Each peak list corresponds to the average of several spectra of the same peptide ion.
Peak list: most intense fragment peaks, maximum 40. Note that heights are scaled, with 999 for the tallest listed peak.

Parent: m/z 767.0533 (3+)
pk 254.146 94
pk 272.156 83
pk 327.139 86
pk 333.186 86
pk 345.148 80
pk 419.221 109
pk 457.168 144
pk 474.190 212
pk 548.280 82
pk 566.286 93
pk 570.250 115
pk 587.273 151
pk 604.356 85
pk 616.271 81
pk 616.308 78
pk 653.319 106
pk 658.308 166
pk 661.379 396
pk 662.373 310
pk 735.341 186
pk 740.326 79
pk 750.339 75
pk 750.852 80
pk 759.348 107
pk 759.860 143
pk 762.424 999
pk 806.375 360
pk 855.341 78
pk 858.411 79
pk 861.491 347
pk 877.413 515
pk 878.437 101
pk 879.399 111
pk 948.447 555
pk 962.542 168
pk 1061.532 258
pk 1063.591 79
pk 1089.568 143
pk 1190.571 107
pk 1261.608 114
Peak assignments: 604.356 is y6 | 661.379 is y7 | 762.424 is y8 | 861.491 is y9 | 962.542 is y10 | 1063.591 is y11 | 272.156 is b3 | 419.221 is b4 | 566.286 is b5 | 653.319 is b6 | 858.411 is y18-H2O^2 | 254.146 is b3-H2O | 548.280 is b5-H2O | 662.373 is y7 iso1
Top candidate: GTIFFSQEGDGPTTVTGSISGLK
Estimated confidence: 99%
Molecular formula: C101H159N25O36; Cleavages seen: 10 of 22; From protein: Superoxide dismutase [Cu-Zn] 2 (SODCC.1, P11428); Residues: 15-37; Residues the ladder does not order: G1-I3, Q7-P12, S18-K23

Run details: The sample is from Zea mays. How were the ions fragmented? By CID.